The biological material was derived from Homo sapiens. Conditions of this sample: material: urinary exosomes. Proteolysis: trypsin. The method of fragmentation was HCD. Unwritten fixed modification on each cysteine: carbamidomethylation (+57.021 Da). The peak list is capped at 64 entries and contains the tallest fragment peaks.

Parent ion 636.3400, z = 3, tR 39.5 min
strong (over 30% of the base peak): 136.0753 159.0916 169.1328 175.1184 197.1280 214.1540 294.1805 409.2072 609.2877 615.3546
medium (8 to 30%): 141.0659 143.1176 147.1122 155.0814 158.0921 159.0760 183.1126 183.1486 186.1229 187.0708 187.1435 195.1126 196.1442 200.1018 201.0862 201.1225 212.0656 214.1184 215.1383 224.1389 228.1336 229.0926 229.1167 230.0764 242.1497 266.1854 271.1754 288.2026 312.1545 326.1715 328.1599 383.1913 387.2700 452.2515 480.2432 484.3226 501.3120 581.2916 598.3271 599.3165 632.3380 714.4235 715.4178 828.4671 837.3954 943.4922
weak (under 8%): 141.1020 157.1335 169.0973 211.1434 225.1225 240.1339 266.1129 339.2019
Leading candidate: QLPPVDAELDNVNNVLR with an M+1 precursor
P(correct): 0.90
PTMs: none; Theoretical neutral mass: 1904.9956 Da; Backbone bonds with an ion: 10 of 16; Source protein: Prominin-1 (PROM1, O43490)
Assigned peaks:
158.0921: y1-NH3
175.1184: y1
214.1540: a2
224.1389: b2-H2O
225.1225: b2-NH3
242.1497: b2
271.1754: y2-NH3
288.2026: y2
294.1805: internal-PPV
312.1545: internal-PVD
328.1599: internal-NVN
339.2019: b3
383.1913: internal-PVDA
387.2700: y3
409.2072: internal-PPVD
480.2432: internal-PPVDA
501.3120: y4
598.3271: y5-NH3
609.2877: internal-PPVDAE
615.3546: y5
632.3380: b6-H2O
714.4235: y6
828.4671: y7
943.4922: y8